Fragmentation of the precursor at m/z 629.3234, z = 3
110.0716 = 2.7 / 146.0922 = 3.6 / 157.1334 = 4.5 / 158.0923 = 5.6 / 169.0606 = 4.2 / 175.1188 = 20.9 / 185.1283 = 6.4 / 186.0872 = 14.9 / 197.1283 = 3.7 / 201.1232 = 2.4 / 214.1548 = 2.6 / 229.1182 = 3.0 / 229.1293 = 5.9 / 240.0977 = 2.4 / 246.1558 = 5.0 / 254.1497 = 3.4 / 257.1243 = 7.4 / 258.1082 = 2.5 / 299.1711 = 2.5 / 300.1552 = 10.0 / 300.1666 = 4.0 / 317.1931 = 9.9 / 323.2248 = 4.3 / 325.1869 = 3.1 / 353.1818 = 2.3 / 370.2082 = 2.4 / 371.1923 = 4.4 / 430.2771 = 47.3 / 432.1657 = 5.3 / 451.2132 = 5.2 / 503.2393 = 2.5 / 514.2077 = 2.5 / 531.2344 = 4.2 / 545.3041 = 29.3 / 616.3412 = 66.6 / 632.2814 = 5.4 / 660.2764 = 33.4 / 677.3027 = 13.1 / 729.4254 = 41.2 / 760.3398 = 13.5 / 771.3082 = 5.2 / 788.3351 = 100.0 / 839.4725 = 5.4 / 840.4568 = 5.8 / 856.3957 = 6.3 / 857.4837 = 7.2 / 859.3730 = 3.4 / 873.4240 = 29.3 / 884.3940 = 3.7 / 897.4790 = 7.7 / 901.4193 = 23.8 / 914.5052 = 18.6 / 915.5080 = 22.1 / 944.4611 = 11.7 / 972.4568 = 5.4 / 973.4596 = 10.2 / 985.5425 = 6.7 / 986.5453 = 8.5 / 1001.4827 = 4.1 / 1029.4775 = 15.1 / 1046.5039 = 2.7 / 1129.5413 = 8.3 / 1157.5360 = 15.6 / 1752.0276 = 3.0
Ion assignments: 175.1188 y1; 246.1558 y2; 317.1931 y3; 430.2771 y4; 545.3041 y5; 616.3412 y6; 729.4254 y7; 857.4837 y8; 914.5052 y9; 985.5425 y10; 432.1657 b3; 531.2344 b4; 660.2764 b5; 788.3351 b6; 901.4193 b7; 451.2132 b7²⁺; 972.4568 b8; 1029.4775 b9; 1157.5360 b10; 158.0923 y1-NH3; 229.1293 y2-NH3; 300.1666 y3-NH3; 839.4725 y8-H2O; 840.4568 y8-NH3; 897.4790 y9-NH3; 514.2077 b4-NH3; 771.3082 b6-NH3; 884.3940 b7-NH3; 503.2393 a4; 632.2814 a5; 760.3398 a6; 873.4240 a7; 944.4611 a8; 1001.4827 a9; 1129.5413 a10; 157.1334 int LA-CO; 185.1283 int LA; 186.0872 int GQ; 201.1232 int VE-CO; 229.1182 int VE; 240.0977 int EQ-H2O; 257.1243 int AGQ; 258.1082 int EQ; 299.1711 int GQL; 300.1552 int LAD; 353.1818 int EQL-H2O; 370.2082 int QLAG; 371.1923 int EQL
Call: C(cam)DRVEQLAGQLADLAAR
Assignment confidence: confident, 99%
Lower-ranked matches: none
Modified residues: carbamidomethylation on C1 | Error: +0.4 ppm | Intensity explained: 87% | Cleavages seen: 14 of 16 | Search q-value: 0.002 | Protein match: Vinculin (VCL, A0A9F2N7E9) | Observed mass: 1884.948 Da | Order not fixed by the main ion series: C1-R3

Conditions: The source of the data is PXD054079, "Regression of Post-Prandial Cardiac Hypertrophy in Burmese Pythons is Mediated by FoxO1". organism=Python bivittatus. The enzyme used for digestion was trypsin. Source instrument: Q Exactive HF-X. Fragment peaks have been charge-reduced to 1+ wherever their charge could be determined.